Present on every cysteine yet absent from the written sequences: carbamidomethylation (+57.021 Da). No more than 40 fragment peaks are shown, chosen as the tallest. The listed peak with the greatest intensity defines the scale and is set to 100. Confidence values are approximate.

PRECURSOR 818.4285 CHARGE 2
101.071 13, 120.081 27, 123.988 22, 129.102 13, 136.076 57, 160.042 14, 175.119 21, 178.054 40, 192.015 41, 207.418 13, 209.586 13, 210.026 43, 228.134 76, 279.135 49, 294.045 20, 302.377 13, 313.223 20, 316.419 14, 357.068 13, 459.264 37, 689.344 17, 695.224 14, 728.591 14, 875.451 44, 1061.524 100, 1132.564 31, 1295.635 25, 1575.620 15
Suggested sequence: GLGLYAWSVTEGVQR 0.99
Mods: none; Monoisotopic mass: 1634.8417 Da; Mass error: +0.5 ppm; Share of listed intensity explained: 51%; Bonds covered: 8 of 14; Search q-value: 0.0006; Precursor neutral mass: 1634.842 Da
Ions assigned:
101.071 13 [imm(Q)], 120.081 27 [?], 123.988 22 [?], 129.102 13 [?], 136.076 57 [imm(Y)], 160.042 14 [?], 175.119 21 [y1], 178.054 40 [?], 192.015 41 [?], 207.418 13 [?], 209.586 13 [?], 210.026 43 [?], 228.134 76 [b3], 279.135 49 [?], 294.045 20 [?], 302.377 13 [?], 313.223 20 [?], 316.419 14 [?], 357.068 13 [?], 459.264 37 [y4], 689.344 17 [y6], 695.224 14 [?], 728.591 14 [?], 875.451 44 [y8], 1061.524 100 [y9], 1132.564 31 [y10], 1295.635 25 [y11], 1575.620 15 [?]

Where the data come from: The proteins were cleaved with trypsin. Note that the instrument was Orbitrap Fusion. Processing: isotope clusters collapsed and converted to charge 1; other peaks left as measured.